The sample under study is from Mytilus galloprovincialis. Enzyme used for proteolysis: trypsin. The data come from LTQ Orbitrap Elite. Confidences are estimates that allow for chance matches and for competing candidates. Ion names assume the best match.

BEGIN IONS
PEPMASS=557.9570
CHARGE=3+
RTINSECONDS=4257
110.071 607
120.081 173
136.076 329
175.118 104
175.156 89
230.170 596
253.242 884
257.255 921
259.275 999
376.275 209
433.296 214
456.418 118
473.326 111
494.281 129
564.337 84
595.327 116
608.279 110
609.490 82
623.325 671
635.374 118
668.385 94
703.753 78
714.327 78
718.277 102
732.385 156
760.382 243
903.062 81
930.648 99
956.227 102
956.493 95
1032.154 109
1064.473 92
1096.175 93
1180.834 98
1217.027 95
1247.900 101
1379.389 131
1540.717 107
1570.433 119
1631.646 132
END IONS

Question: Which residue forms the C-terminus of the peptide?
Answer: The residue is lysine (K).

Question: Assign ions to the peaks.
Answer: b3 = 623.325, imm H = 110.071, intact tag = 230.170, imm Y = 136.076, b4 = 760.382, y2 = 433.296, y1 = 376.275, y5-NH3 = 732.385, b2 = 494.281, y4 = 635.374, a3 = 595.327, y3 = 564.337

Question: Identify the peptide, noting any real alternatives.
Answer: {"(tmt)-TYEHYNAMGK(tmt)": "confident"}

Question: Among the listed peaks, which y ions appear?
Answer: y1, y2, y3 and y4.

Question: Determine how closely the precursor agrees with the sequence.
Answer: The calculated m/z is 557.9570, so the error is 0.0 ppm.